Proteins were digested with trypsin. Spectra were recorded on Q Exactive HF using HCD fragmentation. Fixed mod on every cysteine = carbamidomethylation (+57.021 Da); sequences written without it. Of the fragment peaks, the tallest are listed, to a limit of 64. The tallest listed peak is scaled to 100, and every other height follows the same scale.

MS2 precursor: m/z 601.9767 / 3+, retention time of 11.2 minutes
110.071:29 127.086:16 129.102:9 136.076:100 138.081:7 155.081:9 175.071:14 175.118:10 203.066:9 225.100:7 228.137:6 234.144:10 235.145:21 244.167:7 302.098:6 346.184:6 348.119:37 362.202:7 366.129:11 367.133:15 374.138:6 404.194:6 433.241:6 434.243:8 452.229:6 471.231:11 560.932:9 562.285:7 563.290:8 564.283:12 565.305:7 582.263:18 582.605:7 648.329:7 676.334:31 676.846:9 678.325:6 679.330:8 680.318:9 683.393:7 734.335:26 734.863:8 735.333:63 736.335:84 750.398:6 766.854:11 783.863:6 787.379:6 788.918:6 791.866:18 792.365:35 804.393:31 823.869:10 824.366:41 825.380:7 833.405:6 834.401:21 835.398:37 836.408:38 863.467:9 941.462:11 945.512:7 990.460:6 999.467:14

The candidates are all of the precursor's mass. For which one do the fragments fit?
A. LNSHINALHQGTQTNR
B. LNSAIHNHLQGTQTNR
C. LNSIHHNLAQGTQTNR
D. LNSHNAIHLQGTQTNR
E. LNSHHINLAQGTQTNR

Pick A, LNSHINALHQGTQTNR.

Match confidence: 0.99
Peaks accounted for:
ion	m/z
immonium H	110.071
y1	175.118
b2	228.137
b4	452.229
y8^2	471.231
y10^2	563.290
y15^3	564.283
b5	565.305
y6	676.334
y12^2	676.846
b7	750.398
y7-NH3	787.379
y7	804.393
b8	863.467
y8	941.462